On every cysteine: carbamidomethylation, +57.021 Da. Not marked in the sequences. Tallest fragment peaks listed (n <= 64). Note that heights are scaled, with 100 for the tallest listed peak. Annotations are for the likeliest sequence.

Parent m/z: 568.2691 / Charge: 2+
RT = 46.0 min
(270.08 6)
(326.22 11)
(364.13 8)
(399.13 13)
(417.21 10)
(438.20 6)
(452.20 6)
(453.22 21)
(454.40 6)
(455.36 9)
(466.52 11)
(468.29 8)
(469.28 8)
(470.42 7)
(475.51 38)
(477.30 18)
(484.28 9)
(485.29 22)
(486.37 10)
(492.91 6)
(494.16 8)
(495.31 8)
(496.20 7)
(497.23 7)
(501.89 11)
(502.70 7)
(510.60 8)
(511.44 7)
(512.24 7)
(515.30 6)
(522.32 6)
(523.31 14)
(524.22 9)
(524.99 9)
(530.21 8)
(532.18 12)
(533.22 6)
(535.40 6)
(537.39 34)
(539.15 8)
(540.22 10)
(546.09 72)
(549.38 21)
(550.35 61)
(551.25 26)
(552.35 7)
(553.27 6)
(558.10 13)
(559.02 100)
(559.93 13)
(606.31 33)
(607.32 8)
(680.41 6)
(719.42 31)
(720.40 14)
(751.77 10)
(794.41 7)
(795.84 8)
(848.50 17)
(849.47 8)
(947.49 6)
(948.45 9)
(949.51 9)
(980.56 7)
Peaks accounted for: 364.13 y3 +HAH; 477.30 y4 +I; 606.31 y5 +E; 719.42 y6 +I; 848.50 y7 +E; 949.51 y8 +T; 475.51 y8²⁺; 417.21 b4; 530.21 b5 +I; 455.36 b8²⁺ +EIH; 980.56 b9 +A; 270.08 b3-H2O; 399.13 b4-H2O; 559.02 p-H2O²⁺; 607.32 y5+i; 720.40 y6+i; 849.47 y7+i
Peptide call: DATEIEIHAH
Assignment confidence: firm
Theoretical neutral mass: 1134.5306 Da | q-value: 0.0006 | Protein: Tetratricopeptide repeat protein (MXAN_0945, Q1DDR7) | Neutral mass: 1134.524 Da | Peptide ends: one end was not made by the enzyme

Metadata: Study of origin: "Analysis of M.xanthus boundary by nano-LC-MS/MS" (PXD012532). Organism(s): Myxococcus xanthus DK 1622. The sample: strain: DK1622; material: colony cells from interaction zone; medium: CTT agar (1.5%); pairing: wild type with wild type (non-boundary); genotype: wild type. The protease here was trypsin. Note that the data were acquired on LTQ Orbitrap Velos with CID fragmentation. Fragment m/z values are accurate only to about 0.5.